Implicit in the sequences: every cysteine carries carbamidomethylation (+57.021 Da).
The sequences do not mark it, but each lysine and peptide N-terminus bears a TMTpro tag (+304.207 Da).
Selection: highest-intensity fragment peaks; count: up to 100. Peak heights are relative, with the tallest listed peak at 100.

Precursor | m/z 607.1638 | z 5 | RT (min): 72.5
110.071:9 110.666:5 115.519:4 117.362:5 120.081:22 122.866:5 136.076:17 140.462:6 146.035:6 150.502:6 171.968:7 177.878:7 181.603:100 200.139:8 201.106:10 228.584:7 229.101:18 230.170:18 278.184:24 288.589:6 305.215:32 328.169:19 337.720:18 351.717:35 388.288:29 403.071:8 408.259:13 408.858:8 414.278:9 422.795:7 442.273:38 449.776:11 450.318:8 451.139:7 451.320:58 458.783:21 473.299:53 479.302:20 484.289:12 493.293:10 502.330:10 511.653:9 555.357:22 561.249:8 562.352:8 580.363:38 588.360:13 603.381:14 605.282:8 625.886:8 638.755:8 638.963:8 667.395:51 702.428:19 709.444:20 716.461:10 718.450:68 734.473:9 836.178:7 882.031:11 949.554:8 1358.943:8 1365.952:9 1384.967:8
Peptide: HLFLTSKPMVYLVNLSEK, 99%
Mods: only the fixed ones
Share of listed intensity explained: 58%
Bond coverage: 11 of 17
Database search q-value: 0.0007
Source protein: Obg-like ATPase 1 (Ola1, Q9CZ30)
Labelled peaks: y_1 +K at 451.320, y_2 +E at 580.363, y_3 +S at 667.395, b_1 +H at 442.273, b_2 +L at 555.357, b_2++ at 278.184, b_3 +F at 702.428, b_3++ at 351.717, b_4++ +L at 408.259, b_5++ +T at 458.783, b_7++ +SK at 718.450, b_7+++ at 479.302, b_8+++ +P at 511.653, b_10++ +MV at 882.031, b_10+++ at 588.360, y_2-H2O at 562.352, b_5-H2O++ at 449.776, b_6-H2O++ at 493.293, b_7-H2O++ at 709.444, a_1 at 414.278, int. PM-CO at 201.106, int. PM at 229.101, int. PMV at 328.169, int. LTSK at 734.473, immonium H at 110.071, immonium F at 120.081, immonium Y at 136.076, intact tag at 305.215

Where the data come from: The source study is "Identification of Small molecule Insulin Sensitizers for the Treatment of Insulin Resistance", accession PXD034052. The material is from Mus musculus. Conditions of this sample: multiplex: pooled TMTpro-16plex channels of mixed experimental conditions. Protease: trypsin. These are HCD spectra acquired on Orbitrap Eclipse.